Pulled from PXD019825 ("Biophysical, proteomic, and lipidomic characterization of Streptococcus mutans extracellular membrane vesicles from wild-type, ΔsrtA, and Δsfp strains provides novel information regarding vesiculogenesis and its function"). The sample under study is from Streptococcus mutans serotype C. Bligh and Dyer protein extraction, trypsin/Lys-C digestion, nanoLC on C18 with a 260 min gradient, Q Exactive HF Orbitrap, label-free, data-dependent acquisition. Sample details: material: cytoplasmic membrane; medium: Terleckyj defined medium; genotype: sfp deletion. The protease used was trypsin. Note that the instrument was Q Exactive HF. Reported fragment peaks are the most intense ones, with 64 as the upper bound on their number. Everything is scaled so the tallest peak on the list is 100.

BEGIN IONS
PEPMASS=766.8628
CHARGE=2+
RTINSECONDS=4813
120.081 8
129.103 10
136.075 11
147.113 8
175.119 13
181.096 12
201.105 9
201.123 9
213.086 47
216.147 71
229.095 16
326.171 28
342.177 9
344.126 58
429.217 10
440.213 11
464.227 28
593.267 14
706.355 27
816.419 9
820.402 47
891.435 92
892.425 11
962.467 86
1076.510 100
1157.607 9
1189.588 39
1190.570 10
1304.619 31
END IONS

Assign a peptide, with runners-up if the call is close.
MPDLNAANLESAMR
Estimated confidence: very strong

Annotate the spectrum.
y1	175.12
y4	464.23
y5	593.27
y6	706.36
y7	820.40
y8	891.44
y9	962.47
y10	1076.51
y11	1189.59
y12	1304.62
b3	344.13
a2	201.11
int PD	213.09
int PDL	326.17
int PDLN	440.21

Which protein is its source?
Large ribosomal subunit protein uL11 (rplK, Q8DSX9), residues 113 to 126.